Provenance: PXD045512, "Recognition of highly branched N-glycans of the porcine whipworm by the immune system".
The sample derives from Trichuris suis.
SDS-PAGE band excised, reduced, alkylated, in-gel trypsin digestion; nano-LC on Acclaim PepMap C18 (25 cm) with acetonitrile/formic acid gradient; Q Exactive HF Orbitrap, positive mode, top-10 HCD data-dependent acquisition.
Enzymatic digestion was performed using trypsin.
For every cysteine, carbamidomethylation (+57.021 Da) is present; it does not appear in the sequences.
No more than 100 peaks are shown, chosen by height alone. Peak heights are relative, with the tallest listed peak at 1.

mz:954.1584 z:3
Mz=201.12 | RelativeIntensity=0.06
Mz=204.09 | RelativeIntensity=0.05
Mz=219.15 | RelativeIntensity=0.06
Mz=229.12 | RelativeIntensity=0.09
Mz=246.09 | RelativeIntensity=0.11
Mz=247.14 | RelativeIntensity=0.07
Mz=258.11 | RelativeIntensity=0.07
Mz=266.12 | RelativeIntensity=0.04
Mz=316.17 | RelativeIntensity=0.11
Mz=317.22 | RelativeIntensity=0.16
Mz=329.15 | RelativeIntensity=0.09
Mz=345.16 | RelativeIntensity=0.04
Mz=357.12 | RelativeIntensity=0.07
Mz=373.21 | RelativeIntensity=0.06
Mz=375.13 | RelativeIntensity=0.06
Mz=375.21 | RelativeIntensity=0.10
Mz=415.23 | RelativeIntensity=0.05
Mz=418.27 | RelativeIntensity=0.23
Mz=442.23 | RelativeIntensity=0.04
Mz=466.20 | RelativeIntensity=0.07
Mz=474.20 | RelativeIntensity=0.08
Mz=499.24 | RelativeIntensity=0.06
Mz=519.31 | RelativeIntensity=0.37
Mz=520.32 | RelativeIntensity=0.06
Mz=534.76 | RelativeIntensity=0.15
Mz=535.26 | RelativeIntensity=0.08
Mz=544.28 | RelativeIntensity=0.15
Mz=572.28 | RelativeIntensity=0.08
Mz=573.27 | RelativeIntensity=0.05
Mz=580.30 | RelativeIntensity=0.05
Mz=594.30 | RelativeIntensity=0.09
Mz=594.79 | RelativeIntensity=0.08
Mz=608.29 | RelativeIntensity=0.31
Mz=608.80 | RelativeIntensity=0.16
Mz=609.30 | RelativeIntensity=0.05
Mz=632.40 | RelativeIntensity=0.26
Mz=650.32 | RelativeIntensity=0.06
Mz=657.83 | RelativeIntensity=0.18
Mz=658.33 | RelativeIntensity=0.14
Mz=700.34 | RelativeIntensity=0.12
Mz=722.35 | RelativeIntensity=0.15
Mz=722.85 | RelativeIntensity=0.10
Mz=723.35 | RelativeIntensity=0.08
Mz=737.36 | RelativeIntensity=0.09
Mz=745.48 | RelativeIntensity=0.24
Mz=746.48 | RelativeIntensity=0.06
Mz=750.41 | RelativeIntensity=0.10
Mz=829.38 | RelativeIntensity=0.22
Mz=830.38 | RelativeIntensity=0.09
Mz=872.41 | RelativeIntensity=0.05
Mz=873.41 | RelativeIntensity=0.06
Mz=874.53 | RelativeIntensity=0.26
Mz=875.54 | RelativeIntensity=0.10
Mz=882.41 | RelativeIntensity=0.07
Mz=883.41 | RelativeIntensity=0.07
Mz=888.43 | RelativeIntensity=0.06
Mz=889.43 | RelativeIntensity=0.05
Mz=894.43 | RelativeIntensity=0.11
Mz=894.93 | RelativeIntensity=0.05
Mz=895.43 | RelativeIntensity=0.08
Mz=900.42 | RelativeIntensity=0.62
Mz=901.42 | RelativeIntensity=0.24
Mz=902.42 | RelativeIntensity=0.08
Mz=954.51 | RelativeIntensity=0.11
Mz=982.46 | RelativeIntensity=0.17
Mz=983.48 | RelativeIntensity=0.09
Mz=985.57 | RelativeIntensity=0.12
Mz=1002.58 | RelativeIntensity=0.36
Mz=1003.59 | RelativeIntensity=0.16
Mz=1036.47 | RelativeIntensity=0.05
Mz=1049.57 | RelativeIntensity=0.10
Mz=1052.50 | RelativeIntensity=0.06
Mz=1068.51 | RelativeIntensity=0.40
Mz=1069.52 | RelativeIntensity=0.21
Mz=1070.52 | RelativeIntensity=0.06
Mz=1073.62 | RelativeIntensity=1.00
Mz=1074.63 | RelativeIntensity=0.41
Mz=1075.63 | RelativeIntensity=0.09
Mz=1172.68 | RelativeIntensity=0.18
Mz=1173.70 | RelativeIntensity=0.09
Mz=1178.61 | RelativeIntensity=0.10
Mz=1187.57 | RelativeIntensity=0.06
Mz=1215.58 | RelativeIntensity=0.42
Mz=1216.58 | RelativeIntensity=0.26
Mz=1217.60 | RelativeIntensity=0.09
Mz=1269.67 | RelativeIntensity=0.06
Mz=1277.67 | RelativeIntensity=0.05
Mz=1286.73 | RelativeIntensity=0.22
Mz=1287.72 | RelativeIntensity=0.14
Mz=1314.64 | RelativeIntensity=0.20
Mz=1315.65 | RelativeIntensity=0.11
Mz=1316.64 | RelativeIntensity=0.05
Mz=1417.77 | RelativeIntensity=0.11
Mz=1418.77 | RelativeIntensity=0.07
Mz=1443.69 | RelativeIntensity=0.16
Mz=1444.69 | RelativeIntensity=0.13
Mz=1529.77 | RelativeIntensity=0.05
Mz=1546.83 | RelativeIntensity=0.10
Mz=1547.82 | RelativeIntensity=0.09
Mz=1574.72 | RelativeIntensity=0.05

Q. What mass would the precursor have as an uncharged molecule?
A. The calculation (m/z − 1.00728) × 3 returns 2859.453 Da.

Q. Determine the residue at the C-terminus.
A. K, that is, lysine.

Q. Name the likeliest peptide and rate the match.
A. YSAIHQEAPAFVEMNVAQEILTTGIK - 99%

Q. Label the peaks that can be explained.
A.
- 201.12: y(4)-NH3^2
- 219.15: internal FV-CO
- 229.12: internal VE
- 246.09: internal MN
- 247.14: internal FV
- 258.11: internal QE
- 266.12: internal HQ
- 316.17: internal PAF
- 317.22: y(3)
- 329.15: internal QEA
- 357.12: internal EMN-H2O
- 373.21: internal LTTG
- 375.13: internal EMN
- 415.23: internal PAFV
- 418.27: y(4)
- 442.23: internal AQEI
- 466.20: internal HQEA
- 474.20: internal VEMN
- 499.24: b(9)^2
- 519.31: y(5)
- 520.32: y(5)+i
- 534.76: b(10)^2
- 535.26: b(10)^2+i
- 544.28: internal PAFVE
- 572.28: b(5)
- 608.29: b(11)^2
- 608.80: b(11)^2+i
- 609.30: b(11)^2+2i
- 632.40: y(6)
- 657.83: b(12)^2
- 658.33: b(12)^2+i
- 700.34: b(6)
- 722.35: b(13)^2
- 722.85: b(13)^2+i
- 723.35: b(13)^2+2i
- 745.48: y(7)
- 746.48: y(7)+i
- 829.38: b(7)
- 830.38: b(7)+i
- 874.53: y(8)
- 875.54: y(8)+i
- 882.41: b(8)-H2O
- 883.41: b(8)-H2O+i
- 894.43: b(16)^2
- 894.93: b(16)^2+i
- 895.43: b(16)^2+2i
- 900.42: b(8)
- 901.42: b(8)+i
- 902.42: b(8)+2i
- 1002.58: y(9)
- 1003.59: y(9)+i
- 1068.51: b(10)
- 1069.52: b(10)+i
- 1070.52: b(10)+2i
- 1073.62: y(10)
- 1074.63: y(10)+i
- 1075.63: y(10)+2i
- 1172.68: y(11)
- 1173.70: y(11)+i
- 1215.58: b(11)
- 1216.58: b(11)+i
- 1217.60: b(11)+2i
- 1286.73: y(12)
- 1287.72: y(12)+i
- 1314.64: b(12)
- 1315.65: b(12)+i
- 1417.77: y(13)
- 1418.77: y(13)+i
- 1443.69: b(13)
- 1444.69: b(13)+i

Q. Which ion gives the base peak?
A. The ion y(10) accounts for m/z 1073.62: the last 10 residues (AQEILTTGIK), charge 1+.

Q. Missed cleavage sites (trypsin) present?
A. None.